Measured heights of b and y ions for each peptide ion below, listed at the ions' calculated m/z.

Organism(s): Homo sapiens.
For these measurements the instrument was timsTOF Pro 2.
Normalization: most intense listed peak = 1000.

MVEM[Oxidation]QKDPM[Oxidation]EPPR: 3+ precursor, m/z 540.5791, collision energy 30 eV
371.6812 -> 1000 y(6)++
369.2245 -> 879 y(3)
695.3105 -> 778 y(11)++
878.3746 -> 769 b(7)
360.1588 -> 676 b(3)
742.3552 -> 606 y(6)
626.2563 -> 579 b(10)++
498.2671 -> 528 y(4)
493.2422 -> 491 y(8)++
630.7892 -> 458 y(10)++
744.8447 -> 435 y(12)++
635.2527 -> 394 b(5)
857.3822 -> 310 y(7)
985.4772 -> 301 y(8)

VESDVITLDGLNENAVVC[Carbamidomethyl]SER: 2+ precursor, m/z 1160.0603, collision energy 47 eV
650.2927 -> 1000 y(5)
1462.6591 -> 834 y(13)
1063.4836 -> 772 y(9)
551.2242 -> 717 y(4)
431.1772 -> 683 b(4)
530.2457 -> 621 b(5)
1290.6107 -> 614 y(11)
820.3982 -> 572 y(7)
643.3297 -> 510 b(6)
857.4615 -> 503 b(8)

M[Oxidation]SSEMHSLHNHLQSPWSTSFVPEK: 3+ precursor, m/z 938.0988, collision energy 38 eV
947.4658 -> 1000 y(16)++
654.2664 -> 972 b(11)++
373.2082 -> 768 y(3)
710.8085 -> 740 b(12)++
696.8433 -> 684 y(12)++
1097.4757 -> 674 b(19)++
1220.5441 -> 642 b(21)++
821.9149 -> 591 y(14)++
719.2487 -> 521 b(6)
1056.4237 -> 470 b(9)
894.4567 -> 405 y(8)
1392.6794 -> 363 y(12)
582.1898 -> 74 b(5)

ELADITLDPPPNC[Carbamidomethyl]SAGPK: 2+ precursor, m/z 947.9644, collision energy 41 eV
643.3297 -> 1000 b(6)
1024.4880 -> 731 y(10)
429.1980 -> 556 b(4)
459.2562 -> 416 y(5)
542.2820 -> 397 b(5)
756.4138 -> 369 b(7)
314.1711 -> 350 b(3)
871.4407 -> 331 b(8)
968.4935 -> 328 b(9)
1353.6467 -> 300 y(13)
1139.5150 -> 259 y(11)
927.4353 -> 244 y(9)
1523.7046 -> 225 b(14)

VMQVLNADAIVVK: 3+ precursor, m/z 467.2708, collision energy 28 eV
246.1812 -> 1000 y(2)
345.2496 -> 938 y(3)
359.1747 -> 845 b(3)
458.2432 -> 789 b(4)
529.3708 -> 763 y(5)
715.4349 -> 583 y(7)
458.3337 -> 464 y(4)
829.4778 -> 448 y(8)
644.3978 -> 417 y(6)

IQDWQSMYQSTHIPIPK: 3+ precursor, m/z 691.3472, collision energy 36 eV
701.3634 -> 1000 y(12)++
915.9458 -> 906 y(15)++
357.1768 -> 896 b(3)
1401.7195 -> 793 y(12)
809.8696 -> 788 b(13)++
454.3024 -> 778 y(4)
592.3271 -> 769 y(10)++
753.3275 -> 749 b(12)++
805.4930 -> 724 y(7)
567.3865 -> 719 y(5)
758.3468 -> 625 b(6)
979.9751 -> 621 y(16)++
357.2496 -> 606 y(3)
1020.5837 -> 552 y(9)
543.2562 -> 547 b(4)
242.1499 -> 517 b(2)
244.1656 -> 498 y(2)
765.3927 -> 458 y(13)++
704.4454 -> 443 y(6)
892.5251 -> 414 y(8)
671.3148 -> 409 b(5)
1183.6470 -> 409 y(10)

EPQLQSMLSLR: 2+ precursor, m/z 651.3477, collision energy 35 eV
706.3916 -> 1000 y(6)
834.4502 -> 662 y(7)
619.3596 -> 410 y(5)
355.1612 -> 407 b(3)
468.2453 -> 396 b(4)
288.2030 -> 277 y(2)
488.3191 -> 269 y(4)
375.2350 -> 263 y(3)
947.5342 -> 253 y(8)
1075.5929 -> 226 y(9)